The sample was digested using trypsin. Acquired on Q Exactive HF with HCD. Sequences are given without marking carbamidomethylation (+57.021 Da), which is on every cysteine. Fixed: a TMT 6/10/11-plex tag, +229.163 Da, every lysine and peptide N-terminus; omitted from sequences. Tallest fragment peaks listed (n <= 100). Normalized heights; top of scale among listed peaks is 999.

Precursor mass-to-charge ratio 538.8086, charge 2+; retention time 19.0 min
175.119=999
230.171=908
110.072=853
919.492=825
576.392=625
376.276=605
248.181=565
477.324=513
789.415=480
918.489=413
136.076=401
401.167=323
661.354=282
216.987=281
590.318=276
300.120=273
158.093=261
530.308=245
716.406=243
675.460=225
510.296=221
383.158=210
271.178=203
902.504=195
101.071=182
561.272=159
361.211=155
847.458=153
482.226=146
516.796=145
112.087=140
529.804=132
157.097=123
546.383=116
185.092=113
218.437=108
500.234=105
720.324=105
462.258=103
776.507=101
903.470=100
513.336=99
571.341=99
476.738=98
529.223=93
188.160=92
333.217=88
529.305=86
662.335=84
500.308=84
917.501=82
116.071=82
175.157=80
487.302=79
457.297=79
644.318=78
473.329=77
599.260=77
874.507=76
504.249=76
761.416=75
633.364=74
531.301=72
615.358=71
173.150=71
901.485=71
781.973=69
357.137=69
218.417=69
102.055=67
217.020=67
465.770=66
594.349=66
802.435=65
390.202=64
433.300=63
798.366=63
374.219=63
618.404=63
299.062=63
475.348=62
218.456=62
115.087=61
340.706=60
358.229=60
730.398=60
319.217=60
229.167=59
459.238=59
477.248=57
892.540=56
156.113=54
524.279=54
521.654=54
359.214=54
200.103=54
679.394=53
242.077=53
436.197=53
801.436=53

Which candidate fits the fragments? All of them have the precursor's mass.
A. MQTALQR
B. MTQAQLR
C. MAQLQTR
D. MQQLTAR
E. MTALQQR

Answer: B (MTQAQLR).

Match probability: 0.99
Interpreted peaks: imm(Q) at 101.071, imm(R-NH3) at 112.087, y1-NH3+ at 158.093, y1+ at 175.119, tag ion at 230.171, y2-NH3+ at 271.178, a1+ at 333.217, b1+ at 361.211, b2+ at 462.258, y4+ at 487.302, p-H2O++ at 529.804, b3+ at 590.318, y5+ at 615.358, a4+ at 633.364, b4+ at 661.354, y6+ at 716.406, a5+ at 761.416, b5+ at 789.415, a6+ at 874.507, b6+ at 902.504